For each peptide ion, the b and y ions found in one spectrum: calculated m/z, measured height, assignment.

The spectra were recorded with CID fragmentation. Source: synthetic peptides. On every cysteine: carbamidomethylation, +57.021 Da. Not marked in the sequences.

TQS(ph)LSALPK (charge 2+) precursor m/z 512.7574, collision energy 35
147.113   0.050 (y1)
214.647   0.010 (y4 2+)
230.114   0.540 (b2)
244.166   0.930 (y2)
357.250   0.240 (y3)
397.112   0.090 (b3)
398.204   0.040 (y7 2+)
428.287   0.260 (y4)
462.234   0.130 (y8 2+)
515.319   0.010 (y5)
597.228   0.050 (b5)
628.403   0.270 (y6)
668.265   0.070 (b6)
781.349   0.180 (b7)
795.401   1.000 (y7)
878.402   0.070 (b8)

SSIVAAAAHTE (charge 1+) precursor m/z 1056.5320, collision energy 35
386.167   0.160 (y3)
387.224   0.010 (b4)
457.204   0.110 (y4)
528.241   0.120 (y5)
529.298   0.040 (b6)
599.278   0.120 (y6)
600.335   0.080 (b7)
670.315   0.130 (y7)
671.372   0.150 (b8)
769.384   0.080 (y8)
808.431   0.750 (b9)
882.468   0.030 (y9)
909.479   1.000 (b10)

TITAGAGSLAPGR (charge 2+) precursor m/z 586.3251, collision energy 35
175.119   0.020 (y1)
215.139   0.070 (b2)
316.187   0.040 (b3)
329.193   1.000 (y3)
387.224   0.040 (b4)
393.217   0.010 (y9 2+)
400.230   0.740 (y4)
444.245   0.020 (b5)
479.259   0.480 (y11 2+)
513.314   0.170 (y5)
515.282   0.130 (b6)
572.304   0.060 (b7)
600.346   0.120 (y6)
657.368   0.390 (y7)
659.336   0.090 (b8)
728.405   0.090 (y8)
772.420   0.300 (b9)
785.426   0.240 (y9)
843.457   0.600 (b10)
856.464   0.110 (y10)
940.510   0.020 (b11)
957.511   0.240 (y11)

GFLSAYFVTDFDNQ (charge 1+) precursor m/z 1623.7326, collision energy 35
476.250   0.024 (b5)
523.215   0.047 (y4)
638.242   0.047 (y5)
639.314   0.082 (b6)
739.289   0.153 (y6)
786.382   0.294 (b7)
838.358   0.471 (y7)
885.451   1.000 (b8)
985.426   0.494 (y8)
986.498   0.553 (b9)
1101.525   0.647 (b10)
1148.490   0.318 (y9)
1219.527   0.071 (y10)
1248.594   0.682 (b11)
1306.559   0.188 (y11)
1363.620   0.906 (b12)
1419.643   0.200 (y12)
1477.663   0.647 (b13)
1566.711   0.035 (y13)

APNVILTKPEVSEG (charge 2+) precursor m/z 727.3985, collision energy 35
283.140   0.060 (b3)
292.114   0.070 (y3)
382.208   0.310 (b4)
391.182   0.040 (y4)
423.714   0.040 (y8 2+)
467.790   0.190 (b9 2+)
480.256   0.050 (y9 2+)
495.293   0.530 (b5)
520.225   0.040 (y5)
532.311   0.040 (b10 2+)
536.798   0.030 (y10 2+)
581.845   0.070 (b11 2+)
586.332   0.070 (y11 2+)
608.377   0.530 (b6)
617.278   0.530 (y6)
625.361   0.070 (b12 2+)
643.354   0.050 (y12 2+)
689.882   0.330 (b13 2+)
691.880   0.370 (y13 2+)
709.424   0.930 (b7)
745.373   0.490 (y7)
837.519   0.340 (b8)
846.420   0.710 (y8)
934.572   0.020 (b9)
959.504   1.000 (y9)
1063.615   0.080 (b10)
1072.589   0.800 (y10)
1162.683   0.360 (b11)
1171.657   0.070 (y11)
1249.715   0.120 (b12)
1285.700   0.060 (y12)